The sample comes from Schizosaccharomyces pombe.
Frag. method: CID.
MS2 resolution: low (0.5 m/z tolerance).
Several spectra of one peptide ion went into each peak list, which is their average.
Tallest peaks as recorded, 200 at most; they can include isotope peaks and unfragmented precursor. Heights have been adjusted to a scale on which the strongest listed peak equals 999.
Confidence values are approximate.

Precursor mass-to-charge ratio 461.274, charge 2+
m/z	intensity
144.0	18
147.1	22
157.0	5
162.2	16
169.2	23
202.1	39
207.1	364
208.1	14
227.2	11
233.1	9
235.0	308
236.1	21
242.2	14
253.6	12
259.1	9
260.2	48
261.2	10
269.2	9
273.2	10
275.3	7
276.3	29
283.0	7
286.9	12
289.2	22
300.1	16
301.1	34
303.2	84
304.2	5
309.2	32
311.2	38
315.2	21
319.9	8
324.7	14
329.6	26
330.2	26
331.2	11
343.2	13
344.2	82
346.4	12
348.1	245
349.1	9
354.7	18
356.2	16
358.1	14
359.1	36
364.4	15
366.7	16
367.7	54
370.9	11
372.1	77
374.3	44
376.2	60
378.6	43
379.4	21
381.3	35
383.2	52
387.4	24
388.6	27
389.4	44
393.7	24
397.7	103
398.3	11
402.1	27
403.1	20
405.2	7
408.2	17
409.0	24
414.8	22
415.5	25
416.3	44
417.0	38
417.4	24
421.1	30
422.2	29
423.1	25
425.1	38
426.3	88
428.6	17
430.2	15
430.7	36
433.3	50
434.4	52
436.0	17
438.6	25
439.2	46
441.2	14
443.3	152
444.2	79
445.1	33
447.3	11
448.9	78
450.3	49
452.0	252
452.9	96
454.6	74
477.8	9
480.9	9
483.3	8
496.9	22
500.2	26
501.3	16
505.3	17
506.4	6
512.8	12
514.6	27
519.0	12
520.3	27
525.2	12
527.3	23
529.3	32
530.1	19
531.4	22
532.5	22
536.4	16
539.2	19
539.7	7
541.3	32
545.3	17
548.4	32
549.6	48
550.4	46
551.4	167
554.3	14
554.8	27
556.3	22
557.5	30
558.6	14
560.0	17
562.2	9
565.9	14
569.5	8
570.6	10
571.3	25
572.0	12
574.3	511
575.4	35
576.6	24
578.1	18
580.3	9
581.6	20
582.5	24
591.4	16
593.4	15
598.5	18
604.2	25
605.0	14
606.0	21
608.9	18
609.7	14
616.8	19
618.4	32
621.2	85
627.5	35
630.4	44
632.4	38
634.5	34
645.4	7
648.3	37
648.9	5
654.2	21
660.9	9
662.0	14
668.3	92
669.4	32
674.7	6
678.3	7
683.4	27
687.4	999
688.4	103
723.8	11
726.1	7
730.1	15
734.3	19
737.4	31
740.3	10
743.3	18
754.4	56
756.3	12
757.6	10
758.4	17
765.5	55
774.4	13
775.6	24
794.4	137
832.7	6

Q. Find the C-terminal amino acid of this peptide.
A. K, lysine.

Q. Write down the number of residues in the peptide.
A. Residue count: 8.

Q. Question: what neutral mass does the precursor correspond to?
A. Applying (m/z − 1.00728) × 2 yields 920.533 Da.

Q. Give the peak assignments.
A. 147.1 is y1 +K, 260.2 is y2 +L, 374.3 is y3 +N, 574.3 is y5 +LS, 687.4 is y6 +L, 344.2 is y6++, 235.0 is b2 +SF, 348.1 is b3 +L, 556.3 is y5-H2O, 330.2 is b3-H2O, 207.1 is a2, 443.3 is b4-H2O or y4-H2O, 452.0 is precursor-H2O++, 575.4 is y5 isotope, 688.4 is y6 isotope

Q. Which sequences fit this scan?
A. {"SFLLSNLK": 0.98}

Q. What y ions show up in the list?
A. y1, y2, y3, y5 and y6.

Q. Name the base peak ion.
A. The signal at m/z 687.4 is annotated y6: the last 6 residues (LLSNLK), charge 1+.

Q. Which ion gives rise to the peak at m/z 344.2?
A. Peak m/z 344.2 -> y6++: the last 6 residues (LLSNLK), charge 2+.